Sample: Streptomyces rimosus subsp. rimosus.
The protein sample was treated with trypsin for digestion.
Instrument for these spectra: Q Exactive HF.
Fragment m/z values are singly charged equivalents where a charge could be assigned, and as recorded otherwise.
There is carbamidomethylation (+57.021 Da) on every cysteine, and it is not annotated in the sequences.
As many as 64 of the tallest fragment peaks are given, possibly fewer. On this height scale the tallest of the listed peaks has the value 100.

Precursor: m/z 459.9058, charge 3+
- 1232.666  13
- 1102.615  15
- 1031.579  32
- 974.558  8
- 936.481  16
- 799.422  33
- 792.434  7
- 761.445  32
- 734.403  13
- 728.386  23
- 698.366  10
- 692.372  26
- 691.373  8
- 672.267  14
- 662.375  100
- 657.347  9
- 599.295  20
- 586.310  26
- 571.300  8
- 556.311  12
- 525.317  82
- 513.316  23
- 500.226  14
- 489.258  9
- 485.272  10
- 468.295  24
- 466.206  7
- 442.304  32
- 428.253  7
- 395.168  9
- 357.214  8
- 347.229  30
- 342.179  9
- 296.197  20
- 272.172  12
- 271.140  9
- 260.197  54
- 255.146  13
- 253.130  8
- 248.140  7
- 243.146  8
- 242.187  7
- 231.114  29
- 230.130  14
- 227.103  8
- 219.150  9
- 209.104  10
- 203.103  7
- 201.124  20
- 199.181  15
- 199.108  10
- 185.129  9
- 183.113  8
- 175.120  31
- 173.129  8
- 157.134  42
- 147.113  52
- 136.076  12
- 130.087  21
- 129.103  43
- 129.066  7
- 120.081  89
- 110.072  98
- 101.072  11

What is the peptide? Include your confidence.
ALDAAHAAAPAWGR
Confidence in the match: almost certain, 99%

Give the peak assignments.
imm. H = 110.072 | a2 = 157.134 | y1 = 175.120 | b2 = 185.129 | int DAAH = 395.168 | y4 = 489.258 | y5 = 586.310 | y6 = 657.347 | y7 = 728.386 | y8 = 799.422 | y9 = 936.481

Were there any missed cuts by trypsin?
No missed cleavages.

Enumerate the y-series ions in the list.
y1, y4, y5, y6, y7, y8 and y9.

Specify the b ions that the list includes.
b2.